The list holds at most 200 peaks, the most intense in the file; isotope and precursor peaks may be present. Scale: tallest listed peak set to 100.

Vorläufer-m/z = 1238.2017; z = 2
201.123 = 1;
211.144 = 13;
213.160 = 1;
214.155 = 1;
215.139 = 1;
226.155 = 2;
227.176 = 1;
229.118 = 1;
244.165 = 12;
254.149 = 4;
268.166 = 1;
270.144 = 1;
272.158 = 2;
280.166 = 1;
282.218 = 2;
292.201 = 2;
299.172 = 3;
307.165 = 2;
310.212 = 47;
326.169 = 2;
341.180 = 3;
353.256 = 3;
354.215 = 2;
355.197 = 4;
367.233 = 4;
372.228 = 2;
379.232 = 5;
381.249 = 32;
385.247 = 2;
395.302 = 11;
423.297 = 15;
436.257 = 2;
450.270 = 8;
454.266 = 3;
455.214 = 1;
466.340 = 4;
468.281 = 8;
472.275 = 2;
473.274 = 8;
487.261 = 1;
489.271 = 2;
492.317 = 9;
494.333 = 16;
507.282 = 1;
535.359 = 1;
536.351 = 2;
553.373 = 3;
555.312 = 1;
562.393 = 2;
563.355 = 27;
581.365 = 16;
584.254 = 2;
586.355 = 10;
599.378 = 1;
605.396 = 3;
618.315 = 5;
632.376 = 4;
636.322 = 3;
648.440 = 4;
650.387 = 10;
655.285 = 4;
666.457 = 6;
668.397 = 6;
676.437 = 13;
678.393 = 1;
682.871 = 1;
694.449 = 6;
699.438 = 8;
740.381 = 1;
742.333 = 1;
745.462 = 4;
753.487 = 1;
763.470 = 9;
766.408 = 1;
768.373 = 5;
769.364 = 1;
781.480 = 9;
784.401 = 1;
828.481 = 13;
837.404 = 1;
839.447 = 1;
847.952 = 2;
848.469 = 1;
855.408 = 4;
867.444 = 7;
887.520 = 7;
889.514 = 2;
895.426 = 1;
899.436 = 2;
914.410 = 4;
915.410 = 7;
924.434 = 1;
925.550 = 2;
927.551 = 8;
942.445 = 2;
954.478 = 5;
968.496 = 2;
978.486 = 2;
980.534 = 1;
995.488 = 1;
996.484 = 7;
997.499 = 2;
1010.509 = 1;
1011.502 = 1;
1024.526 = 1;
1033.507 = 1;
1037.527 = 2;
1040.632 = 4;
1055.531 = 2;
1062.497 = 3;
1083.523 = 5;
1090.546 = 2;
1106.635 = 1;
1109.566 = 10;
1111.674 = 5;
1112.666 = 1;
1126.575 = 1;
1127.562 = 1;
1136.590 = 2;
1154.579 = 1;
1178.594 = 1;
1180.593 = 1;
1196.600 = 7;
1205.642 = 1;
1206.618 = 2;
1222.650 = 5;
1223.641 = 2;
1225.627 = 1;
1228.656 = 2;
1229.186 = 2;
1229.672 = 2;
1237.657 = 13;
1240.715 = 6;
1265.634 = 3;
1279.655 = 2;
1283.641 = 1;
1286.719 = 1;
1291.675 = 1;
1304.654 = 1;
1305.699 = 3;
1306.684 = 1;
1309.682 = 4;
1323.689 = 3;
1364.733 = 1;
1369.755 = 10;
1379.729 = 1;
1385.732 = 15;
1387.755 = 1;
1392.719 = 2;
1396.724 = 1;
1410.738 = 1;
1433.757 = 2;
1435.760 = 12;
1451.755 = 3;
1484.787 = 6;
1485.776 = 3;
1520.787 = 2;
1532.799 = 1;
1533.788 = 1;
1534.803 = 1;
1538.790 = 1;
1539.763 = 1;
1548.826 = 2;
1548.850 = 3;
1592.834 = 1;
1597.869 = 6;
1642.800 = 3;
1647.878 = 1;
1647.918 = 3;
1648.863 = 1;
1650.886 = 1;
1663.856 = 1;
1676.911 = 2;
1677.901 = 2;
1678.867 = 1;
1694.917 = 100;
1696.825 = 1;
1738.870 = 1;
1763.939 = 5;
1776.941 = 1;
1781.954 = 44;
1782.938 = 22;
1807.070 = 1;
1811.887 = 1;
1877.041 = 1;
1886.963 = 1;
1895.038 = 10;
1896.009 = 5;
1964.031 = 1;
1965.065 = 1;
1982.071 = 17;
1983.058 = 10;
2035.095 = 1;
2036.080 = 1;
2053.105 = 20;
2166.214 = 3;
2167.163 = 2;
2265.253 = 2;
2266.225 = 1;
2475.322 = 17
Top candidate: IPVIASLSPLDEEALVEILTQPK (secure)
Theoretical neutral mass: 2474.3884 Da; Bond coverage: 20 of 22
Annotation:
y2 244.165
y3 372.228
y4 473.274
y5 586.355
y6 699.438
y7 828.481
y8 927.551
y9 1040.632
y10 1111.674
y11 1240.715
y12 1369.755
y13 1484.787
y14 1597.869
y15 1694.917
y16 1781.954
y17 1895.038
y18 1982.071
y19 2053.105
y21 2265.253
b2 211.144
b3 310.212
b4 423.297
b5 494.333
b6 581.365
b7 694.449
b8 781.480
b11 1106.635
b13 1364.733
b14 1435.760
b15 1548.850
b16 1647.918
y2-18 226.155
y3-18 354.215
y3-17 355.197
y15-18 1676.911
y15-17^2+ 839.447
y16-18 1763.939
y17-18 1877.041
y19-18 2035.095
b3-18 292.201
b6-18 563.355
b7-18 676.437
b8-18 763.470
a3 282.218
a4 395.302
a5 466.340
a6 553.373
a7 666.457
a8 753.487
parent-18^2+ 1229.186
internal SL 201.123
internal VI 213.160
internal LT 215.139
internal IL 227.176
internal LD 229.118
internal IAS-18 254.149
internal IAS 272.158
internal PLD 326.169
internal PVIA 381.249
internal IASL 385.247
internal PLDE 455.214
internal PVIAS 468.281
internal PLDEE 584.254
y15-18 iso1 1677.901
y18 iso1 1983.058

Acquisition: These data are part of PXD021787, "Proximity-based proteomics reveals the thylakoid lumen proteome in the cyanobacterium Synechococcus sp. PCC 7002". The study's record names Synechococcus sp. and Picosynechococcus sp. PCC 7002. The sample: strain: PCC 7002; material: cells; medium: A+ medium, 37 °C, continuous light; treatment: biotin-phenol 2.5 mM 30 min then H2O2 10 mM 1 min (APEX2 labelling); extract: streptavidin enrichment of biotinylated proteins, on-bead trypsin digest. The proteins underwent trypsin digestion. Note that the instrument was Q Exactive HF-X. Charge deconvolution was applied to those fragments whose charge was readable.